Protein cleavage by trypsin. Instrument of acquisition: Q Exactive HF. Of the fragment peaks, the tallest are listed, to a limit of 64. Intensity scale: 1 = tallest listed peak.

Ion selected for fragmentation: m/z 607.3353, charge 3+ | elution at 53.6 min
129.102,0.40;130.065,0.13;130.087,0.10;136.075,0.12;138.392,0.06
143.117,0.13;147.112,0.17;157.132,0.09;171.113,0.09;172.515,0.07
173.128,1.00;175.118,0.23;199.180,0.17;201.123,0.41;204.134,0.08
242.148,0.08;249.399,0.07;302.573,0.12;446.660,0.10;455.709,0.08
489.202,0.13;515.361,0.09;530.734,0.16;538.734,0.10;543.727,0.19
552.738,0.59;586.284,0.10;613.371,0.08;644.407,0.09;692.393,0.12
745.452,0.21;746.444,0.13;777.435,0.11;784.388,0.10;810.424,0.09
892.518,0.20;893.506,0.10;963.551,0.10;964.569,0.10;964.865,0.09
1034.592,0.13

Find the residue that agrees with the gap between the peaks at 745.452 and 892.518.
It works out to 147.066, which fits phenylalanine (F) (residue mass 147.068).

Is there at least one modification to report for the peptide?
No, there is none to report.

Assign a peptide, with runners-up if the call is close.
SIADGKDVAAFTELVKR
Posterior probability: 0.99

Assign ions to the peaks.
- y1+, 175.118
- y4+, 515.361
- y5+, 644.407
- y6+, 745.452
- y7+, 892.518
- y8+, 963.551
- y9+, 1034.592
- y15++, 810.424
- b2+, 201.123
- a2+, 173.128
- internal-VAA, 242.148

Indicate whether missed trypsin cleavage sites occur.
2 found, after K6 and K16.

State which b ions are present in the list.
b2.

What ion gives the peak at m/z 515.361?
Identity of m/z 515.361: y4+ - the last 4 residues (LVKR), charge 1+.